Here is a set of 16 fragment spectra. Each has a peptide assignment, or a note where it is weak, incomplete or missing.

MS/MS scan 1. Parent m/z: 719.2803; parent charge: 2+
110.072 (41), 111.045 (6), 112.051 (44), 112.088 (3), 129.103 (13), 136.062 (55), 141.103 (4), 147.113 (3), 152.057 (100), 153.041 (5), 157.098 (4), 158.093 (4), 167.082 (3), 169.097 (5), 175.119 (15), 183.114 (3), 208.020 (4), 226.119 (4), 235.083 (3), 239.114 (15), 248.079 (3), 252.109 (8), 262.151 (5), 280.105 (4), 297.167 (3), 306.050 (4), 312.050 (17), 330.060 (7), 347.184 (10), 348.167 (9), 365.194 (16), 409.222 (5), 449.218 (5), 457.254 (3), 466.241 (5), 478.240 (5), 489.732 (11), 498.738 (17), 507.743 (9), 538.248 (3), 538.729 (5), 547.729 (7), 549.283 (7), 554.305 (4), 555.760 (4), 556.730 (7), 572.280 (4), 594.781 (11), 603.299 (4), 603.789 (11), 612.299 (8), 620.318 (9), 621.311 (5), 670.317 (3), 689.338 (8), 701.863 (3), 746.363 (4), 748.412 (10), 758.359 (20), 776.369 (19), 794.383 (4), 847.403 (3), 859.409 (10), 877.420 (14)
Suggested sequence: LNHT(ph)SSAAS(ph)FSR
Match probability: 45%
Runners-up: LNHTS(ph)SAAS(ph)FSR 20%; LNHTSS(ph)AAS(ph)FSR 15%
Annotation for the first candidate:
imm H 110.07
b3 365.19
y1 175.12
b3-H2O 347.18
b3-NH3 348.17
y6-H3PO4 620.32
y10-H3PO4 2+ 556.73
y5-H3PO4 549.28
y3 409.22
y2 262.15
y4-H3PO4 478.24
y1-NH3 158.09
y8-H3PO4 794.38
imm R-NH3 112.09

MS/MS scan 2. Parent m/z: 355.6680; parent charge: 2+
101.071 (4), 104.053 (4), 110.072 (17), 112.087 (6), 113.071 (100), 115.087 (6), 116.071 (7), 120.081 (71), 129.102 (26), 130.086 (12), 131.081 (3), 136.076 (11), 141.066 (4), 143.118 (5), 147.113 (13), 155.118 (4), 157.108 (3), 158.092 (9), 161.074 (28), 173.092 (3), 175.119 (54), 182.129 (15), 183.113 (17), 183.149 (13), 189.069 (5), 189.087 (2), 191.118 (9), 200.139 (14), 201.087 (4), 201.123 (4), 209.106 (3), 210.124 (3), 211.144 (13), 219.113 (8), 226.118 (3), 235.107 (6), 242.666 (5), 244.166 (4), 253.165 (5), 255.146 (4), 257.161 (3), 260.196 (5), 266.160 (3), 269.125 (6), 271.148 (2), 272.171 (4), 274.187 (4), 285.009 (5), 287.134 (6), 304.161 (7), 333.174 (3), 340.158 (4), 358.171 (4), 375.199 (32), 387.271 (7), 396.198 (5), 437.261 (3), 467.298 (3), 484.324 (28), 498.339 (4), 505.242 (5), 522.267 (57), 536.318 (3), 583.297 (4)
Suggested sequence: no confident match

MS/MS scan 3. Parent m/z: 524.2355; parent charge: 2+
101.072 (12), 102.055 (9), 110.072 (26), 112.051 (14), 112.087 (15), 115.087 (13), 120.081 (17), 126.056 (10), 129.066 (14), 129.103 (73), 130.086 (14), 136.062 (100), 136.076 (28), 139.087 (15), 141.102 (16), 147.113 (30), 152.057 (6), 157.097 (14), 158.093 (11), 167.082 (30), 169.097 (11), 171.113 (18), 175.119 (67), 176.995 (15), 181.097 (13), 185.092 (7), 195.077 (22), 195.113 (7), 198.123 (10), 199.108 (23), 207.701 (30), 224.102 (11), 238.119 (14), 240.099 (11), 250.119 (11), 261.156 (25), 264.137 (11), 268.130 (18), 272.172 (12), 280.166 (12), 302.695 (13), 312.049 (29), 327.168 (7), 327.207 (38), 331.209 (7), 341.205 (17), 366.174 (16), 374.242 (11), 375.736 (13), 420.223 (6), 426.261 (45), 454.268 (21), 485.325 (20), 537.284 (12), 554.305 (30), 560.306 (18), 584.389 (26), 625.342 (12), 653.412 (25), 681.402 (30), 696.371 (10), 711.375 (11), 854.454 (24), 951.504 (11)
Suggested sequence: (pyro)-QKSS(ph)GGAPPR
Match probability: 30%
Annotation:
y1 175.12
y6 554.31
imm R-NH3 112.09
y6-NH3 537.28
imm Q 101.07
y2 272.17
y1-NH3 158.09
b3 327.17

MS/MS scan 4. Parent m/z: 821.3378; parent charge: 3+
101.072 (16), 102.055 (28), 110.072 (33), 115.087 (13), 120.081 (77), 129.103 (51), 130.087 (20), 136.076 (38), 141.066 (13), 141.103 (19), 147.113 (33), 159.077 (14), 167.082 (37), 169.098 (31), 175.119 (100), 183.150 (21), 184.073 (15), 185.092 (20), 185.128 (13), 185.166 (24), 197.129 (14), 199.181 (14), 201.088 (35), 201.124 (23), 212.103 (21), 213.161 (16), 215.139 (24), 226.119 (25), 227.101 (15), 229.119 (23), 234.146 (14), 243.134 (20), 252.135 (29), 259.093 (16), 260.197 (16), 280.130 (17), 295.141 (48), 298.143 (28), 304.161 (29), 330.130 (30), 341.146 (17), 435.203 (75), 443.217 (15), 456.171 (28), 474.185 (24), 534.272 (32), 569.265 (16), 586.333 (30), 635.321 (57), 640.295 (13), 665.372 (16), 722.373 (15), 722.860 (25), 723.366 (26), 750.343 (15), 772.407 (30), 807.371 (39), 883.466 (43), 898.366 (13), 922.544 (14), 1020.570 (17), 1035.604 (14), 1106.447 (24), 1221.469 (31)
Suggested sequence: not identified

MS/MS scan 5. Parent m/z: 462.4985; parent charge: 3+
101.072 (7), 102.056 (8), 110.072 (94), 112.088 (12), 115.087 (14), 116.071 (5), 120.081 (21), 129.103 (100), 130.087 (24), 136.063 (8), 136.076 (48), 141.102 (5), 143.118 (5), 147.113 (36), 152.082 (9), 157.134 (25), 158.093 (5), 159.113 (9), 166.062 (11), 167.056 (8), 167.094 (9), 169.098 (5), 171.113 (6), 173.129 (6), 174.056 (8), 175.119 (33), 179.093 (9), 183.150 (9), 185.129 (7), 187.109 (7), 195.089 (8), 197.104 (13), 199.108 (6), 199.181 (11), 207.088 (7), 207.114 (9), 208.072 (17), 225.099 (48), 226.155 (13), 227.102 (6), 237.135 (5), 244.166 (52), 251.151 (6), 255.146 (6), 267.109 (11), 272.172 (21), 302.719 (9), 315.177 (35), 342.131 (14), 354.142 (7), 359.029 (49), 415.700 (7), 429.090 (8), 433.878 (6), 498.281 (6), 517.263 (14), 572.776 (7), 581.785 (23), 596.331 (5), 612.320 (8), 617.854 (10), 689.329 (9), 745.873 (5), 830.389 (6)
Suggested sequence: no reliable match

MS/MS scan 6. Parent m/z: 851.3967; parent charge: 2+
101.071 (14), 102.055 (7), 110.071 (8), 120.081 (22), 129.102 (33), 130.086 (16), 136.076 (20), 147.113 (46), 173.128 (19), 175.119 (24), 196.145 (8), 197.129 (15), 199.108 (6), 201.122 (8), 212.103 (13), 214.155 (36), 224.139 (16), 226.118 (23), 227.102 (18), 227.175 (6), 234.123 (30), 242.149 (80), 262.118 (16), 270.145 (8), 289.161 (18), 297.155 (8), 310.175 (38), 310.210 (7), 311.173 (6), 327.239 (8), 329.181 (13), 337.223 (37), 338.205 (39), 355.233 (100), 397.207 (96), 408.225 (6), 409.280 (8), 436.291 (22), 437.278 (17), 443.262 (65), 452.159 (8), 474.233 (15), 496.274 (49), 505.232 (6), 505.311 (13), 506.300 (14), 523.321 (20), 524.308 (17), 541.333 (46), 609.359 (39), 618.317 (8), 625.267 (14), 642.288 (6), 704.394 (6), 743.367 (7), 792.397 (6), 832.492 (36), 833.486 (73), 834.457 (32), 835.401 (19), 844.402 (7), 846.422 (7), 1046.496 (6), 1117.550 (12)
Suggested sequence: QTEPEAAELDASAVDR
Match probability: 50%
Annotation:
y1 175.12
a1 101.07
b2-H2O 212.10
y11 1117.55
y6 618.32
y8 846.42
imm E 102.06
y10 1046.50

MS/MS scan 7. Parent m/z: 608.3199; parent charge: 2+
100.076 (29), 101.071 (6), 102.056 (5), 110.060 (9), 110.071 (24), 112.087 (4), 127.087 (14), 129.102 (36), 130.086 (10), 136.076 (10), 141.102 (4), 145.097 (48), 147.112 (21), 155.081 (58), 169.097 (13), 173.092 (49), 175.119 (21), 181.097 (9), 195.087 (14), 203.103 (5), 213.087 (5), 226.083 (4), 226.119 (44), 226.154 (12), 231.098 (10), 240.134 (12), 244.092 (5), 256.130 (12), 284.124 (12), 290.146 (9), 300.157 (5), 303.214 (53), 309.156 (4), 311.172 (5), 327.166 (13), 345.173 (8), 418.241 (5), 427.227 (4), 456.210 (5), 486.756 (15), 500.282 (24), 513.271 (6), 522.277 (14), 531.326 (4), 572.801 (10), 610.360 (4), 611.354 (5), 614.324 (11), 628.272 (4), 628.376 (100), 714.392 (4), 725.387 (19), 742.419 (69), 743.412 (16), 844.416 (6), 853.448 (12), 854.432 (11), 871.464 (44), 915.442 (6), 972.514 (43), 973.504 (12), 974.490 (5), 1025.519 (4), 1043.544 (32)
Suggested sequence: unknown

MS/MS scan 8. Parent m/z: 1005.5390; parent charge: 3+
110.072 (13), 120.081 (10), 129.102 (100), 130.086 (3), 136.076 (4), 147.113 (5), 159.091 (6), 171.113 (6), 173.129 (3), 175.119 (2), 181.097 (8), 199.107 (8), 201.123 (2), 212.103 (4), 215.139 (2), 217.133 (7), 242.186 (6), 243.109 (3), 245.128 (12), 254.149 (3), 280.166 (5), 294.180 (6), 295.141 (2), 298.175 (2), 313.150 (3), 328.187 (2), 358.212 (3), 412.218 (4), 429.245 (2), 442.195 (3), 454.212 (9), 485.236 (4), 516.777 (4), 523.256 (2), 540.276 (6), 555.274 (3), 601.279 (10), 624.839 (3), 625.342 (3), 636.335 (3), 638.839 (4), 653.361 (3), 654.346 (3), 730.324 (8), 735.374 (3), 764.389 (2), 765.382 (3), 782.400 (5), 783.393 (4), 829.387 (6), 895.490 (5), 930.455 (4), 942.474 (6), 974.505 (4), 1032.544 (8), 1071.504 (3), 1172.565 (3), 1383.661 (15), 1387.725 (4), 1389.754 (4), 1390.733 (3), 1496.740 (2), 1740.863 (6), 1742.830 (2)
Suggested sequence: unknown

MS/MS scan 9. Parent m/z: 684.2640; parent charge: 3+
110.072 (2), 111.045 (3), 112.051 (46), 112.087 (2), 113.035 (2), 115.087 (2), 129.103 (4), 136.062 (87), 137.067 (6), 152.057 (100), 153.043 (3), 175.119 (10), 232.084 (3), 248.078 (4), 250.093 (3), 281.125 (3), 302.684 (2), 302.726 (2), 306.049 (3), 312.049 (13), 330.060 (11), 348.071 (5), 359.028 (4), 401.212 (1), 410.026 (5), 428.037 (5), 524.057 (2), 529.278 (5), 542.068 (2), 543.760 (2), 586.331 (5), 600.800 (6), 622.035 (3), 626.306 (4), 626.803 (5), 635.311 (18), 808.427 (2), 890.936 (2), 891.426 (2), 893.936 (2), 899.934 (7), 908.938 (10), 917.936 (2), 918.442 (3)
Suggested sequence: no confident match

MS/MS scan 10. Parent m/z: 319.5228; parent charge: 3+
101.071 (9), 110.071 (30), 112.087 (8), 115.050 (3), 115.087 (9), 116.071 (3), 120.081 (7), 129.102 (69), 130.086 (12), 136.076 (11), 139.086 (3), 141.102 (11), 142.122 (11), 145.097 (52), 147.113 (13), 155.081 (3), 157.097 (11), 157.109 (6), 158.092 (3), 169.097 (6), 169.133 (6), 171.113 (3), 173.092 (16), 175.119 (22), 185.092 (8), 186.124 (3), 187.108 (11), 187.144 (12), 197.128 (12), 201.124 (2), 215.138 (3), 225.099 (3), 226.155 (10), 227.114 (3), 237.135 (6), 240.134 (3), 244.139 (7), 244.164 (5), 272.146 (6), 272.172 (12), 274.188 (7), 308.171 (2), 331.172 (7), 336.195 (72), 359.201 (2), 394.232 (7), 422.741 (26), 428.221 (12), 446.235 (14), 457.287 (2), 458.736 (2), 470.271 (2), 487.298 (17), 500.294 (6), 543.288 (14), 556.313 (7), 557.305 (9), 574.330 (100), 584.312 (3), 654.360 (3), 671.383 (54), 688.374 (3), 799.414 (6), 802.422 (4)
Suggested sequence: ITAPSSRPK
Match probability: 95%
Annotation:
y5 574.33
y6 2+ 336.20
y1-H2O 129.10
y6 671.38
y4 487.30
y1 147.11
y1-NH3 130.09
b2-H2O 197.13
a2 187.14
y2-H2O 226.16
y5-NH3 557.31
imm R-NH3 112.09
SSR internal 331.17
y2 244.16
y6-NH3 654.36
b2 215.14
y4-NH3 470.27

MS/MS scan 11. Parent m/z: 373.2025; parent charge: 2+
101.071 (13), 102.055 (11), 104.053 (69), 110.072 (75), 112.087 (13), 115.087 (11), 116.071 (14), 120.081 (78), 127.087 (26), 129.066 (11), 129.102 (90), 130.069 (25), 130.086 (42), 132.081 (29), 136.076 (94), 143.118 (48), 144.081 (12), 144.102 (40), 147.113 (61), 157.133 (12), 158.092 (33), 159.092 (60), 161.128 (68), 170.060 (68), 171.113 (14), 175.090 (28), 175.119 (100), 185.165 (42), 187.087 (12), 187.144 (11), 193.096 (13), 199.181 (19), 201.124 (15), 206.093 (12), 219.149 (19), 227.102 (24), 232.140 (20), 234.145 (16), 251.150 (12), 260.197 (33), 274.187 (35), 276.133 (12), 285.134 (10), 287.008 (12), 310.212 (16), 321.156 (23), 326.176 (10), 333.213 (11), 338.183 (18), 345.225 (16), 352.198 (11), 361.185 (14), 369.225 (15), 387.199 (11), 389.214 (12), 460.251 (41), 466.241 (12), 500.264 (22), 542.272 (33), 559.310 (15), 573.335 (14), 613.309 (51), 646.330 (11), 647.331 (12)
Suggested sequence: ERAGAGGK
Match probability: 75%
Annotation:
y1-H2O 129.10
y1 147.11
y1-NH3 130.09
y6 460.25
b6 542.27
imm R-NH3 112.09
y5 389.21
a1 102.06

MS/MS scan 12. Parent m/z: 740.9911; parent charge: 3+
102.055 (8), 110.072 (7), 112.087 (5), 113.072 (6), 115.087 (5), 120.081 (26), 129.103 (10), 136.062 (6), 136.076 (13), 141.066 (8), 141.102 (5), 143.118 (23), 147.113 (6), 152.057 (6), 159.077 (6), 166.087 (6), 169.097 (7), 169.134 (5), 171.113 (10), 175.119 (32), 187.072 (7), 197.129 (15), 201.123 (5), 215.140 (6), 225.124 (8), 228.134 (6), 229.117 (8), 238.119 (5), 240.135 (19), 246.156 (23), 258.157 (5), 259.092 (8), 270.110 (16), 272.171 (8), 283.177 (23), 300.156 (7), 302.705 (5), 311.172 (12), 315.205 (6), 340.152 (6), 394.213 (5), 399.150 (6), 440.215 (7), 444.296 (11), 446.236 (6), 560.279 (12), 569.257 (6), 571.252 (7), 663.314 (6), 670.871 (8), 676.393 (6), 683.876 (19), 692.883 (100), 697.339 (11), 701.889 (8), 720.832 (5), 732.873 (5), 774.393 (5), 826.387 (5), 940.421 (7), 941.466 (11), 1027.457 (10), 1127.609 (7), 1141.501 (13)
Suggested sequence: unidentified

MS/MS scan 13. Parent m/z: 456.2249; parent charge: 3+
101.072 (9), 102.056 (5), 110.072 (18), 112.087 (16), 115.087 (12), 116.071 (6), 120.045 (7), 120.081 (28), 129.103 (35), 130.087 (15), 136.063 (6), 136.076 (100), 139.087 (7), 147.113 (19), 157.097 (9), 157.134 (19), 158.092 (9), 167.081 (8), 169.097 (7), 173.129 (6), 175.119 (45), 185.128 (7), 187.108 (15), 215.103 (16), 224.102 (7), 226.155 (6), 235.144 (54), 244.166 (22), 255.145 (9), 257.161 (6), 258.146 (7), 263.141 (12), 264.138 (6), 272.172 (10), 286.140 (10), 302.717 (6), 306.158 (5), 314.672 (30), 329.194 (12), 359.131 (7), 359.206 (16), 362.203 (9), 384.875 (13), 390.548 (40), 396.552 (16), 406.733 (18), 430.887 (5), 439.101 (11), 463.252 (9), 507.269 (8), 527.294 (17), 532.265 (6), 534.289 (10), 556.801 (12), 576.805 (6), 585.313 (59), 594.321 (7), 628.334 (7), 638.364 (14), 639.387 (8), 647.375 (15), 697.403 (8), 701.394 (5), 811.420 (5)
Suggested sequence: unidentified

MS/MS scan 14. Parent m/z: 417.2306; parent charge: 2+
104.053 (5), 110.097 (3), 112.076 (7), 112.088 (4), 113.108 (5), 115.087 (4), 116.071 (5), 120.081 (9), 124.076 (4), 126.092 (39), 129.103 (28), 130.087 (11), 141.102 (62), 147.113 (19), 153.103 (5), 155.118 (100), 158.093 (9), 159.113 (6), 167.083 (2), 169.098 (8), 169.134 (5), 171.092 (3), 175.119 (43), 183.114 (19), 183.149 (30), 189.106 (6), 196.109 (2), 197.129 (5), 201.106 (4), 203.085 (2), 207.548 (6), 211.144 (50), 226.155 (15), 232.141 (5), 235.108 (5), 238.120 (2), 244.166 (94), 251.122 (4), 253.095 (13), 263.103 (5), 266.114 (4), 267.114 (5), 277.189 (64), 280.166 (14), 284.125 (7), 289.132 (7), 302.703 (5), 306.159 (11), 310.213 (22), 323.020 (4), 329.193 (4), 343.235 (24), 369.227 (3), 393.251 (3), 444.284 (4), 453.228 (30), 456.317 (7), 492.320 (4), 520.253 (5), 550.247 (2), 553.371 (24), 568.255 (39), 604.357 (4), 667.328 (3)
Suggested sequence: S(ph)LPIVPK
Match probability: 95%
Annotation:
y2 244.17
y5 2+ 277.19
y1-H2O 129.10
y5 553.37
y3 343.24
PIV internal 310.21
y1 147.11
b2-H3PO4 183.11
y2-H2O 226.16
b3-H3PO4 280.17
a2 253.10
y1-NH3 130.09
y4 456.32
b5-H3PO4 492.32
b4-H3PO4 393.25

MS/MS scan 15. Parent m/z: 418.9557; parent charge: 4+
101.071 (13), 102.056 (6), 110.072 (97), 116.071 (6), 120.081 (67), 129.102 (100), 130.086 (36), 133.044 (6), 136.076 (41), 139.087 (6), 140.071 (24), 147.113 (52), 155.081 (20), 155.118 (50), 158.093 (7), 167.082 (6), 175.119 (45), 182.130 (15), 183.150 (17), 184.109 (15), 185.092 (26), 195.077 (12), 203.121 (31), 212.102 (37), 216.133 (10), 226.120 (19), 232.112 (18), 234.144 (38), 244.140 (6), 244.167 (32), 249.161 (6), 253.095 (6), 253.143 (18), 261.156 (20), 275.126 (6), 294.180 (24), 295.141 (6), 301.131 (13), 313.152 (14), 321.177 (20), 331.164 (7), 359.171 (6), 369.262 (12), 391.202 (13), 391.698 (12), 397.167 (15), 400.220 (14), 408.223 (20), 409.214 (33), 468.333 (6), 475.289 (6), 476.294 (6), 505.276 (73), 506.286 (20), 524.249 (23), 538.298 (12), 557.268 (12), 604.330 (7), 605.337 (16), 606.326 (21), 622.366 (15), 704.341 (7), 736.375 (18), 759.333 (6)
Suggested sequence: C(cam)VHHPGAPIFHEGSK
Match probability: 95%
Annotation:
y1-H2O 129.10
imm H 110.07
imm F 120.08
y1 147.11
y2 234.14
y1-NH3 130.09
y7 2+ 409.21
PGA internal 226.12
a2 232.11
b3 397.17
y5 557.27
y2-H2O 216.13
y6 704.34
a1 133.04
b7 759.33
imm E 102.06

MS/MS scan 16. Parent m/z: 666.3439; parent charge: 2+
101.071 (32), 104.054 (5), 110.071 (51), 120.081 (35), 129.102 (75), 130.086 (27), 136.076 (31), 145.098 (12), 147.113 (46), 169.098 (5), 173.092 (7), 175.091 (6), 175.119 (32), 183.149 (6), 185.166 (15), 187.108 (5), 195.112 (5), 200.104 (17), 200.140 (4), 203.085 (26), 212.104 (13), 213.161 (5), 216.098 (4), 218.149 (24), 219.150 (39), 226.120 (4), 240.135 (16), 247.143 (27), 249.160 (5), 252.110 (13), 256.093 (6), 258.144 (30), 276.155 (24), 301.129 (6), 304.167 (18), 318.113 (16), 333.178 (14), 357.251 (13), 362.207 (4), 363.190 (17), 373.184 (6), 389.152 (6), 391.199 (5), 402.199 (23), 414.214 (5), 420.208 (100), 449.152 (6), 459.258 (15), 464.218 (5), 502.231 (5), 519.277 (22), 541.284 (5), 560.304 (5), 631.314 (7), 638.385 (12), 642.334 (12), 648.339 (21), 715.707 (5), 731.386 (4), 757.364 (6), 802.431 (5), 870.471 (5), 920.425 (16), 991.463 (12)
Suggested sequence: VLQAYDTTQHR
Match probability: 90%
Annotation:
imm H 110.07
imm Q 101.07
y1 175.12
imm Y 136.08
y7 920.43
a2 185.17
y5 642.33
y8 991.46
y6 757.36
b2 213.16
y4 541.28

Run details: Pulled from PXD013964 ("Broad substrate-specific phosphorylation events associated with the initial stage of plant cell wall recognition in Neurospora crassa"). Organism(s): Neurospora crassa. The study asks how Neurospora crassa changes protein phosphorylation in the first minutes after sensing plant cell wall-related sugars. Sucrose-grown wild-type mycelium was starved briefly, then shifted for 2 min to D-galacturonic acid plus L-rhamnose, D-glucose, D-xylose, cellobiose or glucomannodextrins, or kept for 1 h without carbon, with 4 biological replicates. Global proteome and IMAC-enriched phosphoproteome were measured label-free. The protein sample was treated with trypsin for digestion. Instrument for these spectra: Q Exactive.